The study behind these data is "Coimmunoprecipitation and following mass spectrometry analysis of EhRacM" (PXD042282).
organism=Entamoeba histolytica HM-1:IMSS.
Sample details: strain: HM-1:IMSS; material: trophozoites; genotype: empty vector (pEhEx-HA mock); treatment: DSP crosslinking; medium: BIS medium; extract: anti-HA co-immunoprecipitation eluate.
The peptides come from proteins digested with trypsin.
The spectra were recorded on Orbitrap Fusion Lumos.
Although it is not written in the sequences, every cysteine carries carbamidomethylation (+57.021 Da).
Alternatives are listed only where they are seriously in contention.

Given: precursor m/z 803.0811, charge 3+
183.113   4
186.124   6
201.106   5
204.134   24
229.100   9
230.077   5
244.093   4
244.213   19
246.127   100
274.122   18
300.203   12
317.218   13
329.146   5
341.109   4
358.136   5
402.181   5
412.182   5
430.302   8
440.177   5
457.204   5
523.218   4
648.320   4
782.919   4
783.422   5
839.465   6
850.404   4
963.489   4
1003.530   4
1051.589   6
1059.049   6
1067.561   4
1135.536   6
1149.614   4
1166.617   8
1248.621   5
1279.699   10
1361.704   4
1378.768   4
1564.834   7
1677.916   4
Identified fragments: 204.13 y2 +GK, 317.22 y3 +I, 430.30 y4 +L, 1051.59 y9, 1166.62 y10 +D, 1279.70 y11 +I, 1378.77 y12 +V, 1564.83 y14 +DA, 782.92 y14^2, 1677.92 y15 +I, 839.47 y15^2, 1003.53 y18^2 +DNV, 1067.56 y19^2 +Q, 274.12 b2 +CI, 402.18 b3 +Q, 186.12 y2-H2O, 1059.05 y19-NH3^2, 246.13 a2, 230.08 internal-DN, 244.09 internal-QD, 329.15 internal-DNV, 358.14 internal-QDN, 457.20 internal-QDNV, 783.42 y14^2 M+1
Best hit: CIQDNVIDAVIDHENQILIGK
Reliability: near certain, 99%
PTMs: only the fixed ones; Formula: C103H171N29O35S; Error: +0.1 ppm; Matched intensity: 73%; Bond coverage: 11 of 20; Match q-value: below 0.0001; From protein: Proteasome regulatory subunit, putative (EHI_179970, C4M648); Residues: 390-410; Organism: Entamoeba histolytica; Precursor neutral mass: 2406.221 Da; Order taken from the database: C1-I2, D4-V6, D8-A9, H13-I17, G20-K21